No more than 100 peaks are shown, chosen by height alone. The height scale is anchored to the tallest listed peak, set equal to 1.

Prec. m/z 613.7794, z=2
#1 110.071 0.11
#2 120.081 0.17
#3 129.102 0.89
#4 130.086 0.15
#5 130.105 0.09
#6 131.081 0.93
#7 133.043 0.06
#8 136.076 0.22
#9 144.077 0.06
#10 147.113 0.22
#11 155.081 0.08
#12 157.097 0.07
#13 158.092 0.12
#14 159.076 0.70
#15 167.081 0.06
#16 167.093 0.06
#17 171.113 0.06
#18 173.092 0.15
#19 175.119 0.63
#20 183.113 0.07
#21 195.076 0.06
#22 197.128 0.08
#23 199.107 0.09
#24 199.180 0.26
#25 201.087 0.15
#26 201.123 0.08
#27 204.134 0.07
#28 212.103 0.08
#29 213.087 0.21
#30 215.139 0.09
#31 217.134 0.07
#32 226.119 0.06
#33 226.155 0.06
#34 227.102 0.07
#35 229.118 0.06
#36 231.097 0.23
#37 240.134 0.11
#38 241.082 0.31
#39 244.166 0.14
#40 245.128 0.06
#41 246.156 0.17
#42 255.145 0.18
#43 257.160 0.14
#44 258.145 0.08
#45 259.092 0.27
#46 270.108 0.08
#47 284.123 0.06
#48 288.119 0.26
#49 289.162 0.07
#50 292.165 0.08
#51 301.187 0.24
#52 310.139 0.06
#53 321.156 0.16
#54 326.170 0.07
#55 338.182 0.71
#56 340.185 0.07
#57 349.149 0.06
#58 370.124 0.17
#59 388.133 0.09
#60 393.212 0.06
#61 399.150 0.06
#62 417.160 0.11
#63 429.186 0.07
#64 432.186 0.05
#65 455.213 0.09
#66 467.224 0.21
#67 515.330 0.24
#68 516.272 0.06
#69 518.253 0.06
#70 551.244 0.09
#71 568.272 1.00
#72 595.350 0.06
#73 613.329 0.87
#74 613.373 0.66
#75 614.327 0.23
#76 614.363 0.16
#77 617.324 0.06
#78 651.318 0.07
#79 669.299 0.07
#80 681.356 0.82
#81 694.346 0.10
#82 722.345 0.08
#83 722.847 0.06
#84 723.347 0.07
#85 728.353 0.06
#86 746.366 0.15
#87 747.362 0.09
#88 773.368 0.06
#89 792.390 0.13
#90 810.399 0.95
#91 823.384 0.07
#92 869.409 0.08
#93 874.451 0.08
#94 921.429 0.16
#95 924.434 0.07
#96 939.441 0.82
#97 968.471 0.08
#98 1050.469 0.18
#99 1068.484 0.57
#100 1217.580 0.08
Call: SAQ(deam)EEITEYR, very strong
PTMs: deamidation on Q3
Formula: C51H79N13O22
Calculated mass: 1225.5463 Da
Precursor mass error: -1.6 ppm
Explained intensity: 55%
Bond coverage: 8 of 9
Stretches of unproven order: S1-A2
Annotated peaks: [(568.272, "y4"), (810.399, "y6"), (131.081, "a2"), (681.356, "y5"), (939.441, "y7"), (338.182, "y2"), (159.076, "b2"), (175.119, "y1"), (1068.484, "y8"), (241.082, "internal-Q(deam)E-18"), (259.092, "internal-Q(deam)E"), (288.119, "b3"), (231.097, "internal-TE"), (136.076, "imm Y"), (213.087, "internal-TE-18"), (467.224, "y3"), (1050.469, "y8-18"), (370.124, "internal-Q(deam)EE-18"), (321.156, "y2-17"), (921.429, "y7-18"), (201.087, "internal-AQ(deam)"), (173.092, "internal-AQ(deam)-28"), (792.390, "y6-18"), (158.092, "y1-17"), (417.160, "b4"), (551.244, "y4-17"), (215.139, "internal-IT"), (388.133, "internal-Q(deam)EE"), (270.108, "b3-18"), (197.128, "internal-IT-18"), (399.150, "b4-18")]

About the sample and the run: The biological material was derived from Homo sapiens. Experimental condition: clinical group: histologically normal; time: adult; material: spinal cord; extract: SDS-PAGE gel protein fractionation; method: gel fractionation, LTQ Orbitrap Elite; fraction: 04. The digest was prepared with trypsin. The data were collected using HCD fragmentation.